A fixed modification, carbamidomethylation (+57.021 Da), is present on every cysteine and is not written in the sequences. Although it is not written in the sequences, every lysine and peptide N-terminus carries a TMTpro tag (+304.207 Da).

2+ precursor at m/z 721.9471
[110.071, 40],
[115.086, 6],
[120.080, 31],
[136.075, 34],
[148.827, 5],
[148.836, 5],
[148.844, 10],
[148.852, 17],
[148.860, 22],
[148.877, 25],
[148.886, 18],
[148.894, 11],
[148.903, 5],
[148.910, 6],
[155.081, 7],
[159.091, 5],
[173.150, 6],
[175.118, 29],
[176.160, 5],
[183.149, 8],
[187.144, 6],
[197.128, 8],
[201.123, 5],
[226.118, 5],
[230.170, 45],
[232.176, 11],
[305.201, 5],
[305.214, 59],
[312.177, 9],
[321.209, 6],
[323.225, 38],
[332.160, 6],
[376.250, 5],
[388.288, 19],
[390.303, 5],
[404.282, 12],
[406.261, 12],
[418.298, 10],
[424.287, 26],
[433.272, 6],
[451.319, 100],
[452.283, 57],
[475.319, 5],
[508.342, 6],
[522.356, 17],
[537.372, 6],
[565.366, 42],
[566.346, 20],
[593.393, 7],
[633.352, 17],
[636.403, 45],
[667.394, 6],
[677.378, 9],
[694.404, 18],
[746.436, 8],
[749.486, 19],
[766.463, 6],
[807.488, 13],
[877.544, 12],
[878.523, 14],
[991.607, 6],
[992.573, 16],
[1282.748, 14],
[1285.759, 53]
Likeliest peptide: FLALQDK, firm, 99%
Molecular formula: C55[13C]14H113N11[15N]4O17
Calculated monoisotopic mass: 1441.8790 Da
Precursor error: +0.5 ppm
Cleavages seen: 6 of 6
Observed mass: 1441.880 Da
Fragment ions:
120.080 → Imm-F
305.214 → whole tag
424.287 → a(1)
451.319 → y(1)
452.283 → b(1)
537.372 → a(2)
565.366 → b(2)
566.346 → y(2)
636.403 → b(3)
677.378 → y(3)-NH3
694.404 → y(3)
749.486 → b(4)
807.488 → y(4)
877.544 → b(5)
878.523 → y(5)
991.607 → y(6)
992.573 → b(6)

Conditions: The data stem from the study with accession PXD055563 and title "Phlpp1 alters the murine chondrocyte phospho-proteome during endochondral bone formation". The sample was obtained from Mus musculus. The study asks whether the phosphatases Phlpp1 and Phlpp2 regulate endochondral ossification and how their loss changes chondrocyte signaling. Chondrocytes from wild type, Phlpp1-/-, Phlpp2-/- and Phlpp1/2 double knockout mice were profiled by TMTpro-multiplexed total and phospho-proteomics, alongside transcriptomics. The sample: material: chondrocytes; extract: total protein (unenriched); fraction: 07. Protein cleavage by trypsin. Measured on Orbitrap Fusion Lumos.